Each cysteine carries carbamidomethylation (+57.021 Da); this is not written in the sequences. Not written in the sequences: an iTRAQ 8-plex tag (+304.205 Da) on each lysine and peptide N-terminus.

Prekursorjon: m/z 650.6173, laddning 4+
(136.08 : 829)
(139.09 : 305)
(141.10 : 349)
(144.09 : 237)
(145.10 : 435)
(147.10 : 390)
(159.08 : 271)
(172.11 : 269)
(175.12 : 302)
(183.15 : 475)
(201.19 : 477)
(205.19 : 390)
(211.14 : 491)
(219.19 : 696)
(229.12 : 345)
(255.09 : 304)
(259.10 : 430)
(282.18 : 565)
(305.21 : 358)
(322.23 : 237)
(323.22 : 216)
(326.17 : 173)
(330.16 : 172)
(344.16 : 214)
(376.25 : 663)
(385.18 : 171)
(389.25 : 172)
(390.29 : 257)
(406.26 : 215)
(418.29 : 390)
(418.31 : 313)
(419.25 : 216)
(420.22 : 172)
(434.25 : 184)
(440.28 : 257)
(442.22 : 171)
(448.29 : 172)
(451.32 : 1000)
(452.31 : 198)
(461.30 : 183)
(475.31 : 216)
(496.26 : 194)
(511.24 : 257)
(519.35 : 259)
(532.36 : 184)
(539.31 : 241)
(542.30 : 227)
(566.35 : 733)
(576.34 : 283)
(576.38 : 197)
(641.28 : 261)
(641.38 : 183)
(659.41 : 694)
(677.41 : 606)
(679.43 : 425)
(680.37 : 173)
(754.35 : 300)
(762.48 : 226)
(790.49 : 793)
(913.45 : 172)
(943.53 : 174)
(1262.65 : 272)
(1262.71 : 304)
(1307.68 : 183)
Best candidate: ITGTLIDEDPLAIYTIDK
How sure: high
Modified residues: only the fixed ones | Formula: C104[13C]14H195N25[15N]2O37 | Calculated monoisotopic mass: 2598.4618 Da | Mass error: -8.3 ppm | Matched intensity: 22% | Cleavages seen: 5 of 17 | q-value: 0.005 | Neutral mass: 2598.440 Da
Matched peaks: 136.08 (imm. Y) | 282.18 (int PLA) | 326.17 (int DPL) | 451.32 (y1+) | 519.35 (b2+) | 566.35 (y2+) | 677.41 (b4+) | 679.43 (y3+)

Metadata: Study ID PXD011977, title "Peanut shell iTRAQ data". organism=Arachis hypogaea. Sample conditions: run type: fraction series; material: shell; extract: high-pH reversed-phase peptide fraction; itraq channels: mixed treatment conditions. Digest: trypsin. The mass spectrometer was TripleTOF 5600.